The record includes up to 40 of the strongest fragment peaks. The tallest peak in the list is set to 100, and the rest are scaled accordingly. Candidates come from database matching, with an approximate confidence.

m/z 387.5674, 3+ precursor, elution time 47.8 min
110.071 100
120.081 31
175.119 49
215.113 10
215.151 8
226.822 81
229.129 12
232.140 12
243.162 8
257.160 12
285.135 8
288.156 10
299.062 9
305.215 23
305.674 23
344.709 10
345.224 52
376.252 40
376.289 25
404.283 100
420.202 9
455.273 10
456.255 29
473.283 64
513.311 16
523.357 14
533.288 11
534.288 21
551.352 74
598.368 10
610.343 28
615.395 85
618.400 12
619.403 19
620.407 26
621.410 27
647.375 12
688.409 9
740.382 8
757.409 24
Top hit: [TMTpro]-VFHQLGR (0.99)
PTMs: a TMTpro tag on the N-terminus
Elemental formula: C47[13C]7H86N14[15N]2O12
Calculated monoisotopic mass: 1159.6787 Da
Error: +1.5 ppm
Explained intensity: 62%
Labelled peaks:
110.071 100 immonium H
120.081 31 immonium F
175.119 49 y1+
215.113 10 y2-NH3+
215.151 8 unassigned
226.822 81 unassigned
229.129 12 unassigned
232.140 12 y2+
243.162 8 unassigned
257.160 12 unassigned
285.135 8 internal-FH
288.156 10 unassigned
299.062 9 unassigned
305.215 23 tag ion
305.674 23 y5++
344.709 10 b3++
345.224 52 y3+
376.252 40 unassigned
376.289 25 a1+
404.283 100 b1+
420.202 9 unassigned
455.273 10 y4-H2O+
456.255 29 y4-NH3+
473.283 64 y4+
513.311 16 unassigned
523.357 14 a2+
533.288 11 unassigned
534.288 21 unassigned
551.352 74 b2+
598.368 10 unassigned
610.343 28 y5+
615.395 85 unassigned
618.400 12 unassigned
619.403 19 unassigned
620.407 26 unassigned
621.410 27 unassigned
647.375 12 unassigned
688.409 9 b3+
740.382 8 y6-NH3+
757.409 24 y6+

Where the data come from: The sample was digested using trypsin. Spectra were acquired on Orbitrap Fusion Lumos.